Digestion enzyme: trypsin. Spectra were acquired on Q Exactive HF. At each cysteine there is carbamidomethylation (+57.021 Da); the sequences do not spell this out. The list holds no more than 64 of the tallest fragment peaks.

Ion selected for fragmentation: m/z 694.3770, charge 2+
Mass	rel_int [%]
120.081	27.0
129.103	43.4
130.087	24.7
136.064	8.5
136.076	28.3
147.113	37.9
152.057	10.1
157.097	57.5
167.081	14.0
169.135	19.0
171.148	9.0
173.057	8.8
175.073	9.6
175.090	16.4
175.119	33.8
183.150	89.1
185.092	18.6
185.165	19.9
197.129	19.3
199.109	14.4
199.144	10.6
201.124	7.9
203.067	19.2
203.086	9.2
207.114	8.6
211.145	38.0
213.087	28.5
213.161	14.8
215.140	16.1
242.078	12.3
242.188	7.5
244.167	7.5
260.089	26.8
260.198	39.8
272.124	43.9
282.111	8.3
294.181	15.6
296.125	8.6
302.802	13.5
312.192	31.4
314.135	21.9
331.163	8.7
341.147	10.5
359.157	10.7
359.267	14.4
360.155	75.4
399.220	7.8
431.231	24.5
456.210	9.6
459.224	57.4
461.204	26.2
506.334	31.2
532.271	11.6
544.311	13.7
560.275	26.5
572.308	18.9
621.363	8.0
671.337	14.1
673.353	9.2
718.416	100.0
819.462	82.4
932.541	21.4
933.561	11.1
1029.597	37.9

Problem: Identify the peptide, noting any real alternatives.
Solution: VGDSPITPDFVLK
Confidence in the match: 0.99

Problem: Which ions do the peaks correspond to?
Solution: 718.416 = y6; 819.462 = y7; 360.155 = int PDF; 157.097 = b2; 459.224 = int PDFV; 272.124 = b3; 129.103 = a2; 260.198 = y2; 147.113 = y1; 1029.597 = y9; 312.192 = int PIT; 506.334 = y4; 120.081 = immonium F; 260.089 = int GDS; 461.204 = int TPDF; 130.087 = y1-NH3; 314.135 = int TPD; 932.541 = y8; 572.308 = int PDFVL; 294.181 = int PIT-H2O; 359.267 = y3; 671.337 = int PITPDF; 242.078 = int GDS-H2O; 359.157 = b4; 341.147 = b4-H2O; 456.210 = b5; 331.163 = a4; 296.125 = int TPD-H2O; 621.363 = y5; 242.188 = y2-H2O

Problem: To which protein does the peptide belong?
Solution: Phosphoglucosamine mutase (glmM, B4F2B5, Proteus mirabilis), residues 16 to 28.

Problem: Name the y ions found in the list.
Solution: y1, y2, y3, y4, y5, y6, y7, y8 and y9.

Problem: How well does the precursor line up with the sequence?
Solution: The calculated m/z comes out at 694.3770, for an error of 0.0 ppm.

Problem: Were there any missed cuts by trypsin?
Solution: No site was missed.